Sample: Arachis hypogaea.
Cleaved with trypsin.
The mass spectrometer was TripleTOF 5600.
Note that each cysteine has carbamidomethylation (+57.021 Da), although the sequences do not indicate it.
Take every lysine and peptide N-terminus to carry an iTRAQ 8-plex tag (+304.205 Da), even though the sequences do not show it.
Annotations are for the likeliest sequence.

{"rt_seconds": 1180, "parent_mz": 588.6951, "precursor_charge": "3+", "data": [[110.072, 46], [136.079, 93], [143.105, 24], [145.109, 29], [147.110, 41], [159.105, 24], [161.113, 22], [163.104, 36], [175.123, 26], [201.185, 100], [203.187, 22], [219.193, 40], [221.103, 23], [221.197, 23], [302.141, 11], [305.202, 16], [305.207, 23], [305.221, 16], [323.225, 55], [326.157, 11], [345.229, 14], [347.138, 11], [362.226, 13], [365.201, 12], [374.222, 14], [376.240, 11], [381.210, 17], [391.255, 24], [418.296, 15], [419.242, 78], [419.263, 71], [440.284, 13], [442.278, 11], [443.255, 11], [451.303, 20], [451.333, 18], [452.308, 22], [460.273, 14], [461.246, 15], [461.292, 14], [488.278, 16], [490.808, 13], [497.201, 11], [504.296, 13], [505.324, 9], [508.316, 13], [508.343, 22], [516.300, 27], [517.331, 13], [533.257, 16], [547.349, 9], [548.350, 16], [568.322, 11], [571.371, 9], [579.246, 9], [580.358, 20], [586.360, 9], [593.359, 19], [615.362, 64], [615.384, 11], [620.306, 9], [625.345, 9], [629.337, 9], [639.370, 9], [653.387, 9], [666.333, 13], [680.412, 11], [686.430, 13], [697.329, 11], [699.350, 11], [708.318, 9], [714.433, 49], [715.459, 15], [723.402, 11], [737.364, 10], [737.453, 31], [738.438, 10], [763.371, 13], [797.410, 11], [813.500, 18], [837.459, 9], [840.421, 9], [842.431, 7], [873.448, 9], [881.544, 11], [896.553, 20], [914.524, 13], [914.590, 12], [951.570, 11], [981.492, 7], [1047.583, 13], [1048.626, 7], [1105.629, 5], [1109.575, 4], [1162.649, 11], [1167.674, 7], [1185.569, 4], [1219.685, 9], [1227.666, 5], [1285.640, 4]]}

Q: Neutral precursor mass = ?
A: Applying (m/z − 1.00728) × 3 yields 1763.063 Da.

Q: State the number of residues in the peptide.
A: Number of residues: 12.

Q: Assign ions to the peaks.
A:
| m/z | ion |
|---|---|
| 508.343 | y2 +GK |
| 680.412 | y4 +TA |
| 737.453 | y5 +G |
| 951.570 | y7 +TI |
| 419.263 | b1 +N |
| 516.300 | b2 +P |
| 615.384 | b3 +V |
| 714.433 | b4 +V |
| 813.500 | b5 +V |
| 896.553 | b6-H2O |
| 1167.674 | b9-H2O |
| 391.255 | a1 |

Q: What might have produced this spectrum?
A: {"NPVVVTIGTAGK": "secure"}

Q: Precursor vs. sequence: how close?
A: The deviation from the calculated m/z of 588.6995 is -7.5 ppm.

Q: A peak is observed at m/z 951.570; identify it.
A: m/z 951.570 is identified as y7, representing the last 7 residues (TIGTAGK), charge 1+.